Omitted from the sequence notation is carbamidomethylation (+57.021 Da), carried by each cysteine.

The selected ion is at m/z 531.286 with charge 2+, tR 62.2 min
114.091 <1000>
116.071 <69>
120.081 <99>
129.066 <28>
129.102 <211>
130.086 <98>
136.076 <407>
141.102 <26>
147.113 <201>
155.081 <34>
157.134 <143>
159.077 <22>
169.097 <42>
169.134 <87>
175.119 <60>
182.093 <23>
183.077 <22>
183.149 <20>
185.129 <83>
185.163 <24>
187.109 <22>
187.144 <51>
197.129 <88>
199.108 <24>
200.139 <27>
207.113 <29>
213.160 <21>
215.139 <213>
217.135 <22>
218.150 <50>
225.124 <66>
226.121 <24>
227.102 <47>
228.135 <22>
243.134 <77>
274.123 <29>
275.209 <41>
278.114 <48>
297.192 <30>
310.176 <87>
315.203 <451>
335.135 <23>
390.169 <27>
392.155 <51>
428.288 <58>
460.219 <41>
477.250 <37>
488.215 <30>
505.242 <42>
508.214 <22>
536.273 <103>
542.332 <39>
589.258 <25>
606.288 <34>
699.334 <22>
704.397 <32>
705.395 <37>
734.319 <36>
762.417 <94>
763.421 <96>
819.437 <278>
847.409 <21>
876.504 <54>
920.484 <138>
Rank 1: (+42.01)-VTGGYNLPAK - strong, 90%
Matched intensity: 67%
Bonds covered: 9 of 9
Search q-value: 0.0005
Protein match: LRP16 protein (732954, Q1HPZ5)
Position in protein: 169-178
Organism: Bombyx mori
Peaks accounted for:
147.113	y1
218.150	y2
315.203	y3
428.288	y4
542.332	y5
705.395	y6
762.417	y7
819.437	y8
920.484	y9
243.134	b2
129.102	y1-H2O
130.086	y1-NH3
200.139	y2-H2O
297.192	y3-H2O
225.124	b2-H2O
114.091	a1
215.139	a2
141.102	PA-CO internal
159.077	TG internal
169.097	PA internal
228.135	NL internal
278.114	YN internal
335.135	GYN internal
392.155	GGYN internal
136.076	imm Y

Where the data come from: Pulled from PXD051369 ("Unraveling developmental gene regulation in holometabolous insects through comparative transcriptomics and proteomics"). Source species: Bombyx mori. Conditions of this sample: material: whole animal; time: egg, freshly laid (white); stage: egg. Protein cleavage by trypsin. Instrument = Orbitrap Exploris 480; fragmentation = HCD.